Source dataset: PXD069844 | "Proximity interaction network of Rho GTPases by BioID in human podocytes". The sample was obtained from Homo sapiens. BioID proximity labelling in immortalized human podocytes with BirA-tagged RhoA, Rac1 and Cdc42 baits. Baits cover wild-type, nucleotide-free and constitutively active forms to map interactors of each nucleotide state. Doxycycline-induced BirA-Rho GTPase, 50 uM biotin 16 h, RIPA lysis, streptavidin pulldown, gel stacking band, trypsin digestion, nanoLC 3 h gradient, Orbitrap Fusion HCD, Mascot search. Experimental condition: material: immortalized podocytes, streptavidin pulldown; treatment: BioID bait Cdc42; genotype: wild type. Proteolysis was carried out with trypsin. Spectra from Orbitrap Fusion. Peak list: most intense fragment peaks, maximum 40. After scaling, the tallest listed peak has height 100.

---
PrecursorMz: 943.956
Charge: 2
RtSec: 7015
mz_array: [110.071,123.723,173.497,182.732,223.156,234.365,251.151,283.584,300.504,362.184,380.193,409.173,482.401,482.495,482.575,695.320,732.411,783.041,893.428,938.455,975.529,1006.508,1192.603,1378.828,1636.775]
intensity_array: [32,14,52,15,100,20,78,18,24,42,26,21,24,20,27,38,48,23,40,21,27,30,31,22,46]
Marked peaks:
y8 893.428
y9 +L 1006.508
y11 +SV 1192.603
y14 +EWE 1636.775
b2 +HI 251.151
b3 +E 380.193
b5 +WE 695.320
b3-H2O 362.184
a2 223.156
immonium H 110.071
Best hit: HIEWESVLTNTAGC(+58.01)LR
Reliability: high
Matched intensity: 55% | Source protein: Catenin delta-1 (CTNND1, O60716) | Taxon: Homo sapiens | Observed mass: 1885.897 Da